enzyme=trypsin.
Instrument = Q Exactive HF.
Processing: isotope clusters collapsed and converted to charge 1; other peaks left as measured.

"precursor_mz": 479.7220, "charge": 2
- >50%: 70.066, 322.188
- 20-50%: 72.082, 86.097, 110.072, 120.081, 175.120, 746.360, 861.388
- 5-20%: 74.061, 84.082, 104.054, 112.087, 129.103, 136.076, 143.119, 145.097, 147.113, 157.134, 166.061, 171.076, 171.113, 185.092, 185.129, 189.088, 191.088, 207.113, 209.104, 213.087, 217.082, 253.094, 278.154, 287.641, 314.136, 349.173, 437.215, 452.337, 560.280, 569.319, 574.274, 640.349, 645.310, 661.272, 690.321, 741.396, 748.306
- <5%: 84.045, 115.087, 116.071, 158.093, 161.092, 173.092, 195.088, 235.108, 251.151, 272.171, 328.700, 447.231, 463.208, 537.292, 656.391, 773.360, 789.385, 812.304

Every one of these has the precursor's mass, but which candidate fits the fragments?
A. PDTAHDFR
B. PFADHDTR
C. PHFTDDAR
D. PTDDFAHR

Answer: A

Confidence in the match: near certain, 99%
Interpreted peaks:
70.07  P immonium
322.19  y2+
120.08  F immonium
110.07  H immonium
175.12  y1+
861.39  y7+
746.36  y6+
213.09  b2+
185.09  a2+
574.27  y4+
74.06  T immonium
217.08  internal DT
645.31  y5+
287.64  y4++
314.14  b3+
209.10  internal AH
253.09  internal HD
189.09  internal DT-CO
112.09  R-NH3 immonium
437.22  y3+
145.10  internal TA-CO
158.09  y1-NH3+
173.09  internal TA